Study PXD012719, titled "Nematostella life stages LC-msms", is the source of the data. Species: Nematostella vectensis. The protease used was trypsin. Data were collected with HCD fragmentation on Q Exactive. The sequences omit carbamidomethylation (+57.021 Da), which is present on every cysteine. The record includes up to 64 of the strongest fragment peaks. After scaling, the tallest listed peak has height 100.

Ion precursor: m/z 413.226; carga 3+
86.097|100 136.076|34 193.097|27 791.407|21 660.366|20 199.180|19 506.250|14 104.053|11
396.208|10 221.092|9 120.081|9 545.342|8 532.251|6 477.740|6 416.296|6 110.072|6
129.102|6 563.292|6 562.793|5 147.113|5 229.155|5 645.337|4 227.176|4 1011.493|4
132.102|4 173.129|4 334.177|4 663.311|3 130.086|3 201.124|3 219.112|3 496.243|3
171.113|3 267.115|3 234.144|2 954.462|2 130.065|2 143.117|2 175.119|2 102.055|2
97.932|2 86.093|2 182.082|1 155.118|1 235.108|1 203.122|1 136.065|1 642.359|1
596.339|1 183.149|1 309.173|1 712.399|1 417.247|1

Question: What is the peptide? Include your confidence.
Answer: ILGYMDEIRK (99%)

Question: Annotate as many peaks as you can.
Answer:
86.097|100[L/I immonium] 136.076|34[Y immonium] 193.097|27[internal GY-CO] 791.407|21[y(6)] 660.366|20[y(5)] 199.180|19[a(2)] 506.250|14[y(8) 2+] 104.053|11[M immonium]
396.208|10[y(6) 2+] 221.092|9[internal GY] 120.081|9[none] 545.342|8[y(4)] 532.251|6[none] 477.740|6[y(7) 2+] 416.296|6[y(3)] 110.072|6[none]
129.102|6[y(1)-H2O] 563.292|6[y(9) 2+ 13C] 562.793|5[y(9) 2+] 147.113|5[y(1)] 229.155|5[none] 645.337|4[none] 227.176|4[b(2)] 1011.493|4[y(8)]
132.102|4[none] 173.129|4[none] 334.177|4[internal LGY] 663.311|3[none] 130.086|3[y(1)-NH3] 201.124|3[none] 219.112|3[none] 496.243|3[none]
171.113|3[internal LG] 267.115|3[none] 234.144|2[none] 954.462|2[none] 130.065|2[none] 143.117|2[internal LG-CO] 175.119|2[none] 102.055|2[E immonium]
97.932|2[none] 86.093|2[none] 182.082|1[none] 155.118|1[none] 235.108|1[none] 203.122|1[none] 136.065|1[none] 642.359|1[y(5)-H2O]
596.339|1[none] 183.149|1[none] 309.173|1[none] 712.399|1[none] 417.247|1[none]

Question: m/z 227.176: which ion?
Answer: It is b(2) at m/z 227.176: the first 2 residues (IL), charge 1+.

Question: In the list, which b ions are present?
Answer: b2.

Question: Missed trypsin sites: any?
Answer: 1 left uncut: after R9.